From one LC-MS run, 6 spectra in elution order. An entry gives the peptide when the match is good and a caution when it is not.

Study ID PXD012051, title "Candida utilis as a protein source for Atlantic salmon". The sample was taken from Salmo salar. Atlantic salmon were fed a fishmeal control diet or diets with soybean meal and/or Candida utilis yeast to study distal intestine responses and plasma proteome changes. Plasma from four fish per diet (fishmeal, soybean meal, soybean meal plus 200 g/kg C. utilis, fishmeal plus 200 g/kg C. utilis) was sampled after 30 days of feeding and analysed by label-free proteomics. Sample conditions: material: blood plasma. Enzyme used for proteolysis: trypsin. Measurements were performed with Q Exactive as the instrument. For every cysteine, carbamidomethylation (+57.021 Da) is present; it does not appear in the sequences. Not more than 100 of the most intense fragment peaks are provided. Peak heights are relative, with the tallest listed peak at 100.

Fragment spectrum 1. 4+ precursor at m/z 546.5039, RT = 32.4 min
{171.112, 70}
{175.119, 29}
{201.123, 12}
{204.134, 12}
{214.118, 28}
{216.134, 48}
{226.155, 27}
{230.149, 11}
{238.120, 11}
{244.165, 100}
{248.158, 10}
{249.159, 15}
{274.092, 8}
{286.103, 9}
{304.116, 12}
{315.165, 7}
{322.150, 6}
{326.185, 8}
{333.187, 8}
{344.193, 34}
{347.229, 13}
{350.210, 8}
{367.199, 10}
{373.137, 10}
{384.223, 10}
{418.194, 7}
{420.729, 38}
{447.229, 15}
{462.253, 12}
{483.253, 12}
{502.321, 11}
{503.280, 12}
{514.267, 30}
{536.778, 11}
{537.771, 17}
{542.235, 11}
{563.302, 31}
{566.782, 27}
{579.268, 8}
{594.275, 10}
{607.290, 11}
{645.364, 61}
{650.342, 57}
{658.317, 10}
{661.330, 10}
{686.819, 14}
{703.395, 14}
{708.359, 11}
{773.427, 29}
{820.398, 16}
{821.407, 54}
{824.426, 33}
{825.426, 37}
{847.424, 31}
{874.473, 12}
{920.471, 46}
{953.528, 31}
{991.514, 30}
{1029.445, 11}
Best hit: SKQPIM(ox)SHFGGEGCSTDSIK isolated at M+1 [80%]; else SKQPIMSH(ox)FGGEGCSTDSIK isolated at M+1 [5%]
Protein: LOW QUALITY PROTEIN: complement factor I (cfi, A0ABM3EF61)
Observed mass: 2181.986 Da (M+1 peak)
Peak annotations for the first candidate: 347.229 (y3), 462.253 (y4), 563.302 (y5), 650.342 (y6), 216.134 (b2), 344.193 (b3), 658.317 (b12^2+), 686.819 (b13^2+), 326.185 (b3-18)

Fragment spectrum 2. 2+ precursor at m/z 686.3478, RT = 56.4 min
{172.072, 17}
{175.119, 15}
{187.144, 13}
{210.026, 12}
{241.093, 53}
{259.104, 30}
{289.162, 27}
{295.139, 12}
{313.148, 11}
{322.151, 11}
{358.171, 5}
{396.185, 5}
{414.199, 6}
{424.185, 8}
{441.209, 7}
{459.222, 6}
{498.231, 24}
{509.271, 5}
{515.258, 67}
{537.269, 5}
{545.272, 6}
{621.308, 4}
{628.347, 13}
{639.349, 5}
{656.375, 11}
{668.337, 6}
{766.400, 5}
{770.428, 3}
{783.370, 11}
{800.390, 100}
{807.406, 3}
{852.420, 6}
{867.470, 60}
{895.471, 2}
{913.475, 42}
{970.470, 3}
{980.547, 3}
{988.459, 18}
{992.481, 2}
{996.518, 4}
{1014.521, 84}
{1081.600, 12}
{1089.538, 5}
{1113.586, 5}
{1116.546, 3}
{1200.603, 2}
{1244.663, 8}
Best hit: GNSVTIN(deam)GLPENR [95%]
Protein: Pentraxin family member (CRP, B5X672)
Observed mass: 1370.681 Da
Peak annotations: 175.119 (y1), 289.162 (y2), 515.258 (y4), 628.347 (y5), 800.390 (y7), 913.475 (y8), 1014.521 (y9), 1113.586 (y10), 172.072 (b2), 259.104 (b3), 358.171 (b4), 459.222 (b5), 498.231 (y4-17), 668.337 (y6-17), 783.370 (y7-17), 895.471 (y8-18), 996.518 (y9-18), 241.093 (b3-18), 441.209 (b5-18)

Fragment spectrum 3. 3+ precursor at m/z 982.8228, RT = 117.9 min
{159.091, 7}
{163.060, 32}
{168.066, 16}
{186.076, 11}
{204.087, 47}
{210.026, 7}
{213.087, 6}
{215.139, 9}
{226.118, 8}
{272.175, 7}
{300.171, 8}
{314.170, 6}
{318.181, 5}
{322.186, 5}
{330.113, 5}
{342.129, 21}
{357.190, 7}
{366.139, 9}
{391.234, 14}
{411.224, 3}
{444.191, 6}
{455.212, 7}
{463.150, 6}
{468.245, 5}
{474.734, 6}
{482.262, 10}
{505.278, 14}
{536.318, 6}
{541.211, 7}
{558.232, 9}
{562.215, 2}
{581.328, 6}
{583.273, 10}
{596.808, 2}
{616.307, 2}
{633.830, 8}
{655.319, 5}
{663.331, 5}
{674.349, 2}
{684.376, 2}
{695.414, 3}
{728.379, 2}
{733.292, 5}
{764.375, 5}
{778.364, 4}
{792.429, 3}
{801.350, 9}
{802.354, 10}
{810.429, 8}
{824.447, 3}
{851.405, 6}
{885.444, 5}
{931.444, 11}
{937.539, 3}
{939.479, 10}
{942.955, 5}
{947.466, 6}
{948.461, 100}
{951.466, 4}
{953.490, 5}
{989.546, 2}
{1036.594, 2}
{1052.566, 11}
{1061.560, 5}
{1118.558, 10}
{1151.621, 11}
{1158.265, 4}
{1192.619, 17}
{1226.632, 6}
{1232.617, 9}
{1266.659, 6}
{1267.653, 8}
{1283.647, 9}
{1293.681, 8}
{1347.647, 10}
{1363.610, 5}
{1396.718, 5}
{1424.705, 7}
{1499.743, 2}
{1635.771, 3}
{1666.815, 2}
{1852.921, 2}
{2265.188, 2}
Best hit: DPELQKVEIVDMTDVNGIPSMQNPFK isolated at M+2 [98%]
Protein: Complement C5 isoform X1 (c5, A0A1S3PRG9)
Observed mass: 2945.447 Da (M+2 peak)
Peak annotations: 391.234 (y3), 505.278 (y4), 764.375 (y6), 851.405 (y7), 948.461 (y8), 474.734 (y8^2+), 1061.560 (y9), 1118.558 (y10), 1232.617 (y11), 213.087 (b2), 342.129 (b3), 455.212 (b4), 583.273 (b5), 810.429 (b7), 939.479 (b8), 1052.566 (b9), 1151.621 (b10), 1266.659 (b11), 633.830 (b11^2+), 616.307 (y5-17), 931.444 (y8-17), 792.429 (b7-18), 444.191 (internal-PSMQ), 463.150 (internal-DMTD), 468.245 (internal-PELQ), 558.232 (internal-PSMQN), 1267.653 (b11 isotope)

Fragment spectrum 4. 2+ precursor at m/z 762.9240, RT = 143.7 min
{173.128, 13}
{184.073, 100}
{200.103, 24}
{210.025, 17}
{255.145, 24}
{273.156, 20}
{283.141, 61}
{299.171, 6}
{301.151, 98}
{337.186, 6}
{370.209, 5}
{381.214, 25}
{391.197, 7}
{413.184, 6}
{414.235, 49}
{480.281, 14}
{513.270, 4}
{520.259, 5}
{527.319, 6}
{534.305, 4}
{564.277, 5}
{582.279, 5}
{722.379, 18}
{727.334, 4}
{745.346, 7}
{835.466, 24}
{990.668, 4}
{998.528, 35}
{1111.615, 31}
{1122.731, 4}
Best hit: (carb)-GSLIIYLNQVSFK [85%]
Protein: LOW QUALITY PROTEIN: complement C3 (LOC106586139, A0A1S3PMF1)
Observed mass: 1523.833 Da
Peak annotations: 381.214 (y3), 480.281 (y4), 722.379 (y6), 835.466 (y7), 998.528 (y8), 1111.615 (y9), 301.151 (b3), 414.235 (b4), 527.319 (b5), 283.141 (b3-18), 273.156 (a3), 391.197 (internal-YLN)

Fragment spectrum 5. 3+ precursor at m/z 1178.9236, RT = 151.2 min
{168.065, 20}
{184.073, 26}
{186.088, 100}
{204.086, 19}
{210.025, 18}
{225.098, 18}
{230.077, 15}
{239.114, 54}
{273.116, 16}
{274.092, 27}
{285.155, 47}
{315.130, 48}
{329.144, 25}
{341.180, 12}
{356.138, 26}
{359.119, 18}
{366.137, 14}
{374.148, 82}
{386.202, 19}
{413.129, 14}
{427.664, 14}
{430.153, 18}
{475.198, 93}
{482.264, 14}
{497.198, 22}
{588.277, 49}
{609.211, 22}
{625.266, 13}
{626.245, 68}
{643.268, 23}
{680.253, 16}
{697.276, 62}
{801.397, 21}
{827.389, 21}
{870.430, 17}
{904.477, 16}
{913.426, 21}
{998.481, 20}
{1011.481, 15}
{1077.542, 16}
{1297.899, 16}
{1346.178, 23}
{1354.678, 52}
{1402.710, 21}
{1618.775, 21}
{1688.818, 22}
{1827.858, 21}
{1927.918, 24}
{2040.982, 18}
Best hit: ANVDNEALGLTGNIILTHADLTMDIQNVITHSM [90%]
Protein: Apolipoprotein B-100 isoform X1 (apobb.1, A0A1S3M8X5)
Observed mass: 3533.749 Da
Peak annotations: 374.148 (y3), 475.198 (y4), 588.277 (y5), 801.397 (y7), 1688.818 (y15), 913.426 (y16^2+), 1354.678 (y25^2+), 186.088 (b2), 285.155 (b3), 643.268 (b6), 827.389 (b8), 356.138 (y3-18), 1011.481 (y18-18^2+), 1346.178 (y25-17^2+), 1402.710 (y26-17^2+), 497.198 (b5-17), 625.266 (b6-18), 626.245 (b6-17), 697.276 (b7-17), 225.098 (internal-HS), 230.077 (internal-DN), 239.114 (internal-TH), 315.130 (internal-NEA), 329.144 (internal-NVD), 359.119 (internal-DNE), 386.202 (internal-LTGN), 430.153 (internal-DNEA)

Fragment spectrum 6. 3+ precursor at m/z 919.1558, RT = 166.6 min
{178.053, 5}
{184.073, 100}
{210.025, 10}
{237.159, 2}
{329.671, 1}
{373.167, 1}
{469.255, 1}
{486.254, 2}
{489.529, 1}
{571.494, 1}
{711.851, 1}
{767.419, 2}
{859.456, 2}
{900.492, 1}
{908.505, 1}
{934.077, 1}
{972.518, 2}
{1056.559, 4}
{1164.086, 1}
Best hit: (carb)-ITDIVKDLDPDTAMVLINYIFFR [35%]
Observed mass: 2754.446 Da
Peak annotations: 469.255 (y3), 859.456 (y6), 972.518 (y7), 373.167 (b3), 486.254 (b4), 1056.559 (b9), 711.851 (b13-18^2+)